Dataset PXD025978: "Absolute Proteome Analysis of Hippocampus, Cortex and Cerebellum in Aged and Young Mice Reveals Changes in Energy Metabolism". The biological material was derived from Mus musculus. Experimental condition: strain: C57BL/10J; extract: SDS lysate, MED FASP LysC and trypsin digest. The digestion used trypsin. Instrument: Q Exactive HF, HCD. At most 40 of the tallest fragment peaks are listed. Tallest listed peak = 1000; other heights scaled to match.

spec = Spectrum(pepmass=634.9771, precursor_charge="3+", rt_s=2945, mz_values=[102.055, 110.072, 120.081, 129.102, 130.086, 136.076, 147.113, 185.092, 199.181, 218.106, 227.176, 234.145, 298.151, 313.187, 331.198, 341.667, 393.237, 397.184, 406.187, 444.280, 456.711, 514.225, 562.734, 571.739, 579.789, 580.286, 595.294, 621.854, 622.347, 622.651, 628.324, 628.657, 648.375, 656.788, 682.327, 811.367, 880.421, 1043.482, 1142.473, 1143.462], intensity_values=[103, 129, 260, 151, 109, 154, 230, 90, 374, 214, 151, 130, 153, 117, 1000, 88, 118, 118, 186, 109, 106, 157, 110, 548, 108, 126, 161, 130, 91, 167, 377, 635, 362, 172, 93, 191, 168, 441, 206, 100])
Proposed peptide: RVHSDSETDDIGFIPSK - 99%
Modifications: none
Molecular formula: C81H127N23O30
Calculated mass: 1901.9119 Da
Error: -1.3 ppm
Cleavages seen: 13 of 16
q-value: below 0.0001
Residues whose order the peaks leave open: R1-H3, S4-D5
Assignments:
mz,ion
331.198,y3
571.739,b10^2
648.375,y6
120.081,b2-17^2
147.113,y1
1142.473,b10
811.367,b7
406.187,b7^2
656.788,b12^2
595.294,b5
514.225,b9^2
298.151,b5^2
129.102,y1-18
234.145,y2
110.072,imm(H)
397.184,b7-18^2
393.237,b3
313.187,y3-18
562.734,b10-18^2
130.086,y1-17
444.280,y4
456.711,b8^2
102.055,imm(E)
682.327,b6
185.092,int PS
341.667,b6^2